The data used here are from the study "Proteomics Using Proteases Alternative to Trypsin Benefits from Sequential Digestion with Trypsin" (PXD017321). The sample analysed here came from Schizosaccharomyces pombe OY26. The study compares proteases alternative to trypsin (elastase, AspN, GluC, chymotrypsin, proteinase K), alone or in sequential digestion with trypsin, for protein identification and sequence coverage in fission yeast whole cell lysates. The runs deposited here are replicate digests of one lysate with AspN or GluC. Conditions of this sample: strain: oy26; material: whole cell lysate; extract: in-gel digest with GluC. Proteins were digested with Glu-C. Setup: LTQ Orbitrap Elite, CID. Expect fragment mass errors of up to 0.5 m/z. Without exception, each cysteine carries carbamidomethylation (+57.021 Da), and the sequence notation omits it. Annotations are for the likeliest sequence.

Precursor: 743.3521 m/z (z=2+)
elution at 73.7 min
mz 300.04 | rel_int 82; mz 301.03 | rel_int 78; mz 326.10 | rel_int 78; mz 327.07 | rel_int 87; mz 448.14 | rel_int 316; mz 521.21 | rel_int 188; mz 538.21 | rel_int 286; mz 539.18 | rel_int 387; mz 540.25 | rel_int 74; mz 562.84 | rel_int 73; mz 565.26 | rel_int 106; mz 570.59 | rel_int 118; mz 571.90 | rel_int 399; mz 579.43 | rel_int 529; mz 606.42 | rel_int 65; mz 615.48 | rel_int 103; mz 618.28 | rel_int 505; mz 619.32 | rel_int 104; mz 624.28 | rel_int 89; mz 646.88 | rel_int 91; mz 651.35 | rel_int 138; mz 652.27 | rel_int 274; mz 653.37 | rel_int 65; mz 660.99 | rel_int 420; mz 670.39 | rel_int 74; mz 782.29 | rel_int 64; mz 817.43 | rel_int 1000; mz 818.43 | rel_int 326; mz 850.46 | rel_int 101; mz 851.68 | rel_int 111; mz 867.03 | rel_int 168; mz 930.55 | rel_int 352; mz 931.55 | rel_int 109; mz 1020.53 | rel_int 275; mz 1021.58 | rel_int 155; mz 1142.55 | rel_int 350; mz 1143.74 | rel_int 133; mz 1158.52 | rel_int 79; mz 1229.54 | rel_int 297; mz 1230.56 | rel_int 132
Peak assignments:
326.10,b3-H2O+
327.07,b3-NH3+
448.14,y3+
538.21,b5-H2O+
539.18,b5-NH3+
540.25,b5-NH3+ isotope
562.84,y10-H2O++
571.90,y10++
606.42,y11-H2O++
615.48,y11++
618.28,y5+
619.32,y5+ isotope
651.35,b6-H2O+
652.27,b6-NH3+
653.37,b6-NH3+ isotope
817.43,y7+
818.43,y7+ isotope
850.46,b8-H2O+
930.55,y8+
931.55,y8+ isotope
1020.53,b10-H2O+
1021.58,b10-H2O+ isotope
1142.55,y10+
1143.74,y10+ isotope
1158.52,b11-NH3+
1229.54,y11+
1230.56,y11+ isotope
Call: QQSPDIAQGLHYE
Reliability: 99%
PTMs: none
Formula: C64H96N18O23
Calculated monoisotopic mass: 1484.6896 Da
Precursor mass error: +0.1 ppm
Explained intensity: 75%
Cleavages seen: 6 of 12
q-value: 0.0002
Organism: Schizosaccharomyces pombe
Observed mass: 1484.690 Da